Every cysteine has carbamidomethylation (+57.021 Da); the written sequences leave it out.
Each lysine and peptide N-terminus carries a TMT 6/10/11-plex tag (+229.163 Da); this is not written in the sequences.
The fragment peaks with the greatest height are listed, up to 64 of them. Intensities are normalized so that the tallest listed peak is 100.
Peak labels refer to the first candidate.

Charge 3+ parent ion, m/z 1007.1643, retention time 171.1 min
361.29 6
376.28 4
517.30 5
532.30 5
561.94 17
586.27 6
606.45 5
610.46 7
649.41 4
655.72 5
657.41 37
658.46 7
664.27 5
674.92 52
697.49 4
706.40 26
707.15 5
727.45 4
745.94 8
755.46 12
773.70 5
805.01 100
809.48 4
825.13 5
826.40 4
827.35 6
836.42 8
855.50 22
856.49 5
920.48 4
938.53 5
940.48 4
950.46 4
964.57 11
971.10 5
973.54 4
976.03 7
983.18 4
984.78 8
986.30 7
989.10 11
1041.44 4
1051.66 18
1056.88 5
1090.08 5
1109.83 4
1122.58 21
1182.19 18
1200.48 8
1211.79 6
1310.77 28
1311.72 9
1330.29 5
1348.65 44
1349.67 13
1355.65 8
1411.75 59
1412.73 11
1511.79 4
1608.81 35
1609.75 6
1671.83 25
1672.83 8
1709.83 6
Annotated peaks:
361.29  b1
376.28  y1
561.94  y7(2+)
586.27  b3
649.41  y3
657.41  b4
658.46  b4 13C
674.92  y9(2+)
697.49  b11-H2O(2+)
706.40  b11(2+)
745.94  b12-H2O(2+)
805.01  y11(2+)
809.48  y4
836.42  b13(2+)
855.50  y12(2+)
940.48  b15-H2O(2+)
976.03  y14-H2O(2+)
984.78  y14(2+)
989.10  b16-H2O(2+)
1051.66  b8
1122.58  y7
1182.19  y18(2+)
1211.79  b9
1310.77  b10
1311.72  b10 13C
1330.29  y21(2+)
1348.65  y9
1349.67  y9 13C
1411.75  b11
1412.73  b11 13C
1511.79  y10
1608.81  y11
1609.75  y11 13C
1671.83  b13
1672.83  b13 13C
1709.83  y12
Proposed peptide: MPQAPPSLCVTPYPEPSECSWK
Probability correct: 99%
Elemental formula: C129[13C]8H209N29[15N]2O39S3 | Matched intensity: 81% | Backbone bonds with an ion: 13 of 21 | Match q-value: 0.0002 | Source protein: Valine--tRNA ligase (VARS1, P26640) | Location: 1079-1100 | Organism: Homo sapiens | Observed mass: 3018.471 Da

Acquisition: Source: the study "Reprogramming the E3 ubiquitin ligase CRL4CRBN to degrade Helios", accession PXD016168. Biological source: Homo sapiens. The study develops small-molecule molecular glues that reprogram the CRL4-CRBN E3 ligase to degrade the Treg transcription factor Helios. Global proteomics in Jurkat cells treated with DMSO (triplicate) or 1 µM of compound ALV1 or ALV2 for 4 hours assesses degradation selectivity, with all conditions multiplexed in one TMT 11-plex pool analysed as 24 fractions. Sample details: run type: fraction series; strain: Jurkat; material: cells; health: T-cell acute lymphoblastic leukemia cell line; time: 4 hours; tmt channels: vehicle (DMSO) x3, ALV1 1 µM, ALV2 1 µM; fraction: 9. Cleaved with trypsin. For these measurements the instrument was Orbitrap Fusion Lumos and fragmentation was done by CID. Fragment m/z values are accurate only to about 0.5.